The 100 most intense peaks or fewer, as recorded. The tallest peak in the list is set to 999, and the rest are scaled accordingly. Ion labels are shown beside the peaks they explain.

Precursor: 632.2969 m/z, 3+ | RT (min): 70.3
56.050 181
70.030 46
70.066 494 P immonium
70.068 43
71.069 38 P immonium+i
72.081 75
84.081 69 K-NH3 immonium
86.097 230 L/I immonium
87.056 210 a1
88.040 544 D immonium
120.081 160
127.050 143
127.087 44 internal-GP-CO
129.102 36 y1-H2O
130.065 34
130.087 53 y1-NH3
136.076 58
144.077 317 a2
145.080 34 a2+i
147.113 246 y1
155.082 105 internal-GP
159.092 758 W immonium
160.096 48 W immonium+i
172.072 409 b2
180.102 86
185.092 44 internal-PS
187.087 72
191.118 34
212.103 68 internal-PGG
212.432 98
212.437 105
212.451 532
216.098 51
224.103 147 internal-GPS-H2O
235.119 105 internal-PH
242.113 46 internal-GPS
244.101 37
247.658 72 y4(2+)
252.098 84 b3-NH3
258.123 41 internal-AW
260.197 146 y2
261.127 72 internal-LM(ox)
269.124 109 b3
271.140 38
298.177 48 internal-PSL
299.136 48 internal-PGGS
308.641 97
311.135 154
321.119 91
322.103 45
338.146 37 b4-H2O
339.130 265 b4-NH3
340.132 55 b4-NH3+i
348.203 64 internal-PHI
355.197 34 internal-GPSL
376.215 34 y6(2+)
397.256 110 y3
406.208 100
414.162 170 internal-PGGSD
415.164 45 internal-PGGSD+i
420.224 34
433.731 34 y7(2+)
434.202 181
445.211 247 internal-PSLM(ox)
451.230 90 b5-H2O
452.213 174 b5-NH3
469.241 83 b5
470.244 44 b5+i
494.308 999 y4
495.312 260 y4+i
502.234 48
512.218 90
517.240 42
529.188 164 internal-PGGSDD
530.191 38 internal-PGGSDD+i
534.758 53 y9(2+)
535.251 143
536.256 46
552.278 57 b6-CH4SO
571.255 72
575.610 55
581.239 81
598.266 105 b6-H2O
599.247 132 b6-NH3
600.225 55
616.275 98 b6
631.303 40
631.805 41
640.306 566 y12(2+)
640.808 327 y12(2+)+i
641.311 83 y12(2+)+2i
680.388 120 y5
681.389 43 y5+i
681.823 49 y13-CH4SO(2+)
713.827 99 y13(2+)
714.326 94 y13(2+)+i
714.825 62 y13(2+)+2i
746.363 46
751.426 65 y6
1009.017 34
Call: NGPSLM(ox)PGGSDDAWPHIK 99%
Calculated mass: 1893.8679 Da
Precursor mass error: +0.5 ppm
Matched intensity: 74%
Cleavages seen: 12 of 17
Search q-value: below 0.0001
Observed mass: 1893.869 Da

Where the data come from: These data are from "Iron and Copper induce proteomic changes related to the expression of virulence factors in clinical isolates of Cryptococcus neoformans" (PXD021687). Taxonomy: Cryptococcus neoformans VNI. Conditions of this sample: strain: clinical isolate 2807 (VNI); material: cytoplasmic protein extract of yeast cells; medium: minimal medium. Digestion enzyme: trypsin. Tandem mass spectra were obtained on Q Exactive HF.